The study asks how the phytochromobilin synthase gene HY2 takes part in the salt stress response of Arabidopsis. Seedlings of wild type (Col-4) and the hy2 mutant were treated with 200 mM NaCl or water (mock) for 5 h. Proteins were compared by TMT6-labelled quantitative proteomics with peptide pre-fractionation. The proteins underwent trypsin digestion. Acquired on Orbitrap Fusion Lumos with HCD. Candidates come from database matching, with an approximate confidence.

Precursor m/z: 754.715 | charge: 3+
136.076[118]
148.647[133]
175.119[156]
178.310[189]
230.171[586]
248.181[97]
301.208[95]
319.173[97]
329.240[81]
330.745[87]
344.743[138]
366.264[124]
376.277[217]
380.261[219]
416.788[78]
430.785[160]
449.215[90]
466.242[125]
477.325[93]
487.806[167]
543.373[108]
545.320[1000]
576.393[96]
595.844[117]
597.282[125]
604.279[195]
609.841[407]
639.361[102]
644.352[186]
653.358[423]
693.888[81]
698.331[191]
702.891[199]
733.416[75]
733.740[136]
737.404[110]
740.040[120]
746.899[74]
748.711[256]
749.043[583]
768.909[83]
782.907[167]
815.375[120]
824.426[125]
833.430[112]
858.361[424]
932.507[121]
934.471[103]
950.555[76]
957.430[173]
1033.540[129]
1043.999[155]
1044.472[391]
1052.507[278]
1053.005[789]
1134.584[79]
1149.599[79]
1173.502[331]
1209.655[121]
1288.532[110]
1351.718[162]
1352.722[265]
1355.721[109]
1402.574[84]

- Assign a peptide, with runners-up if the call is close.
  [TMT6plex]-K[TMT6plex]TATNDESVC[Carbamidomethyl]TMFGSR
Chance of being right: 99%

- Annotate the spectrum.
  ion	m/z
y1+	175.119
cleaved tag	230.171
y3+	319.173
b2++	344.743
b3++	380.261
b4++	430.785
y4-NH3+	449.215
y4+	466.242
b5++	487.806
b6++	545.320
y5+	597.282
b7++	609.841
b8-H2O++	644.352
b8++	653.358
b9-H2O++	693.888
y6+	698.331
b9++	702.891
p-H2O+++	748.711
p-NH3+++	749.043
b10++	782.907
b11-H2O++	824.426
b11++	833.430
y7+	858.361
y8+	957.430
y9+	1044.472
y10+	1173.502
y11+	1288.532
y12+	1402.574

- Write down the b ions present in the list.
  b2, b3, b4, b5, b6, b7, b8, b9, b10 and b11.

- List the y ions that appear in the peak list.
  y1, y3, y4, y5, y6, y7, y8, y9, y10, y11 and y12.